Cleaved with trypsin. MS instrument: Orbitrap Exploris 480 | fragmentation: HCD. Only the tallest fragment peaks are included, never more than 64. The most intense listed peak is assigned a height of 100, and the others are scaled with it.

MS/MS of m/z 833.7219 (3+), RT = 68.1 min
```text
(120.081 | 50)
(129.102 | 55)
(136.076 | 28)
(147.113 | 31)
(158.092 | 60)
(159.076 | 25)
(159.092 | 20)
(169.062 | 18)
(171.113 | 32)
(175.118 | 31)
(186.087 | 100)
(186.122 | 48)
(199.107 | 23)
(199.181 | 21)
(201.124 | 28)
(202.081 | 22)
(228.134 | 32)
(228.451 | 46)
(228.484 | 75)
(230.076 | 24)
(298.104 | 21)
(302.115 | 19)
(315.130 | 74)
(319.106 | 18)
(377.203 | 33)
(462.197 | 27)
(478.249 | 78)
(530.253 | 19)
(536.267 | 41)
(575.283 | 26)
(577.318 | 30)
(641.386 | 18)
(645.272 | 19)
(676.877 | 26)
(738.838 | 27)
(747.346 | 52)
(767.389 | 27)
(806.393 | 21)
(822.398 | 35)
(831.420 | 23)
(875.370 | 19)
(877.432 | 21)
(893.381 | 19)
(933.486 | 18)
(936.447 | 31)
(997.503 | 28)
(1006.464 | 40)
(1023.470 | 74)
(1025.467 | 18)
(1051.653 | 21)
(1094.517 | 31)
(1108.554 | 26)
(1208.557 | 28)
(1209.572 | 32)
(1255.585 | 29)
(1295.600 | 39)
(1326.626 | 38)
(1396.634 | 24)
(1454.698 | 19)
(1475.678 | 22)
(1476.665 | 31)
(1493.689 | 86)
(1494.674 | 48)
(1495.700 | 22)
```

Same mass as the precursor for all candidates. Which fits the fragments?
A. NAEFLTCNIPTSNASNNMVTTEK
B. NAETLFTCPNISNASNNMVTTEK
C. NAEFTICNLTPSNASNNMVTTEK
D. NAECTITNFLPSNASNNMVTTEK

Chosen: A (NAEFLTCNIPTSNASNNMVTTEK). b and y ions that find a matching peak: 20 for A, 13 for B, 18 for C and 13 for D.

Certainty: confident, 99%
Fragment ions:
186.087 → b2
1493.689 → y14
478.249 → y4
1023.470 → y9
315.130 → b3
158.092 → a2
129.102 → y1-18
747.346 → y14^2+
120.081 → imm. F
1006.464 → b9
1295.600 → y12
822.398 → y7
377.203 → y3
171.113 → internal PT-28
228.134 → internal NI
1476.665 → b14
1094.517 → y10
147.113 → y1
936.447 → y8
577.318 → y5
1208.557 → y11
201.124 → internal VT
738.838 → y14-17^2+
462.197 → b4
575.283 → b5
159.076 → internal AS
1396.634 → y13
199.107 → internal PT
1475.678 → y14-18
202.081 → internal SN
298.104 → b3-17
875.370 → b8-18
893.381 → b8
319.106 → internal TCN
169.062 → b2-17